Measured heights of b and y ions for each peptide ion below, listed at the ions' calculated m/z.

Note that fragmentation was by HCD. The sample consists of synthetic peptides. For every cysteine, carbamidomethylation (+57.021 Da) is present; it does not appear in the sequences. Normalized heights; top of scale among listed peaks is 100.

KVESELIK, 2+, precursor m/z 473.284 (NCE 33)
147.113 [91] y1
228.171 [9] b2
260.197 [32] y2
357.213 [7] b3
373.281 [18] y3
400.232 [5] b7++
444.245 [5] b4
502.324 [5] y4
573.288 [18] b5
589.356 [23] y5
686.372 [43] b6
718.398 [100] y6
799.456 [14] b7
817.467 [93] y7

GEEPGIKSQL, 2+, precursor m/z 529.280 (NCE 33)
132.102 [11] y1
187.071 [100] b2
260.160 [2] y2
316.114 [12] b3
347.193 [3] y3
371.727 [54] y7++
475.287 [26] y4
583.272 [2] b6
588.372 [6] y5
645.393 [19] y6
742.446 [96] y7
798.399 [1] b8
871.488 [3] y8
926.458 [2] b9

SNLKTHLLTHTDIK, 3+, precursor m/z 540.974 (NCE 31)
147.113 [29] y1
202.082 [35] b2
260.197 [73] y2
307.169 [3] y5++
315.166 [6] b3
341.188 [11] b6++
357.693 [3] y6++
375.224 [4] y3
397.730 [10] b7++
414.235 [2] y7++
443.261 [1] b4
454.272 [2] b8++
470.777 [4] y8++
476.271 [7] y4
504.795 [1] b9++
539.306 [5] y9++
544.309 [4] b5
573.325 [5] b10++
589.830 [10] y10++
613.330 [10] y5
623.849 [2] b11++
653.878 [16] y11++
681.368 [100] b6
710.420 [16] y12++
714.378 [25] y6
737.904 [5] b13++
767.441 [2] y13++
794.452 [8] b7
827.462 [18] y7
907.536 [4] b8
940.546 [6] y8
1008.584 [3] b9
1077.605 [2] y9
1178.653 [2] y10

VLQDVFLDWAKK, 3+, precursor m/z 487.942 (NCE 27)
147.113 [9] y1
213.160 [34] b2
266.666 [2] y4++
275.208 [8] y2
324.179 [3] y5++
341.218 [3] b3
346.245 [8] y3
380.721 [5] y6++
454.255 [16] y7++
456.245 [9] b4
503.790 [9] y8++
532.324 [22] y4
555.314 [6] b5
561.303 [31] y9++
625.332 [100] y10++
647.351 [34] y5
681.874 [95] y11++
702.382 [5] b6
760.435 [33] y6
907.504 [39] y7
1006.572 [14] y8
1121.599 [19] y9

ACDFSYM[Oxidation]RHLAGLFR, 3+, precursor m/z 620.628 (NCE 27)
175.119 [6] y1
232.075 [24] b2
347.102 [17] b3
485.291 [5] y8++
492.293 [8] y4
494.170 [1] b4
558.808 [6] y9++
563.330 [26] y5
581.202 [1] b5
592.734 [11] b9++
640.340 [12] y10++
649.276 [9] b10++
676.414 [9] y6
683.856 [32] y11++
684.795 [3] b11++
757.390 [39] y12++
769.848 [1] b13++
813.473 [1] y7
814.904 [100] y13++
894.919 [11] y14++

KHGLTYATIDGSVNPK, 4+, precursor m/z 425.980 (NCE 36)
147.113 [41] y1
244.166 [100] y2
266.161 [14] b2
272.658 [3] y5++
323.183 [8] b3
329.187 [3] b9+++
358.208 [40] y3
386.211 [8] b7++
436.735 [3] b8++
457.277 [22] y4
537.314 [11] b5
544.309 [11] y5
601.330 [22] y6
700.378 [10] b6
716.357 [16] y7
771.415 [17] b7
872.462 [8] b8

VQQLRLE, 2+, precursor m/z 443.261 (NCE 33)
148.060 [44] y1
228.134 [26] b2
261.145 [10] y2
313.193 [5] b5++
417.246 [16] y3
530.330 [33] y4
625.378 [8] b5
658.388 [100] y5
786.447 [22] y6

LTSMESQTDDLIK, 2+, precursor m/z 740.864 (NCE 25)
147.113 [19] y1
215.139 [44] b2
260.197 [8] y2
302.171 [10] b3
373.281 [6] y3
433.212 [6] b4
488.308 [9] y4
562.254 [14] b5
590.282 [10] y10++
603.335 [11] y5
633.798 [35] y11++
649.286 [2] b6
684.322 [19] y12++
704.383 [30] y6
777.345 [4] b7
832.441 [20] y7
919.473 [100] y8
993.419 [2] b9
1048.516 [73] y9
1108.446 [5] b10
1179.556 [30] y10
1221.530 [6] b11
1266.588 [82] y11
1334.614 [2] b12
1367.636 [8] y12